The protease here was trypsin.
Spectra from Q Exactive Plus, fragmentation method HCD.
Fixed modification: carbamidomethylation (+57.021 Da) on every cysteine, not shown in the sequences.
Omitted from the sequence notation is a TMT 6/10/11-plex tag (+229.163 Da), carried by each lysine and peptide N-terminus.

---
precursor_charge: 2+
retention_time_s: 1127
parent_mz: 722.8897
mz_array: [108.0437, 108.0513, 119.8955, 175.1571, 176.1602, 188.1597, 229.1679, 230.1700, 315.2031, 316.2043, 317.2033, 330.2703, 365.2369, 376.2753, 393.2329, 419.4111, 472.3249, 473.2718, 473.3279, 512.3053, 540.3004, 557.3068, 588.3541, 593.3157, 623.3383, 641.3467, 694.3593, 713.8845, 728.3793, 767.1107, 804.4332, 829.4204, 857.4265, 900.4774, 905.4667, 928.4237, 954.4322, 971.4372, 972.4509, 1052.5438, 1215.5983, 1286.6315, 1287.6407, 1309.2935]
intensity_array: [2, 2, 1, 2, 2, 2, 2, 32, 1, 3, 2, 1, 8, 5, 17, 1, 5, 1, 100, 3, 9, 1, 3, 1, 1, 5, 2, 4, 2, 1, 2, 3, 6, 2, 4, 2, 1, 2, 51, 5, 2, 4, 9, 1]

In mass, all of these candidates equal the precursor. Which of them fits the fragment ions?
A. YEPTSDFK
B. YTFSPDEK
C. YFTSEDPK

YFTSEDPK (C). b and y ions matched: 3 for A, 6 for B and 11 for C.

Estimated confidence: very strong, 99%
Peak labels: 376.2753 y_1; 473.3279 y_2; 588.3541 y_3; 804.4332 y_5; 1052.5438 y_7; 393.2329 b_1; 540.3004 b_2; 641.3467 b_3; 728.3793 b_4; 857.4265 b_5; 972.4509 b_6; 623.3383 b_3-H2O; 954.4322 b_6-H2O; 365.2369 a_1; 512.3053 a_2; 713.8845 precursor-H2O++; 230.1700 tag ion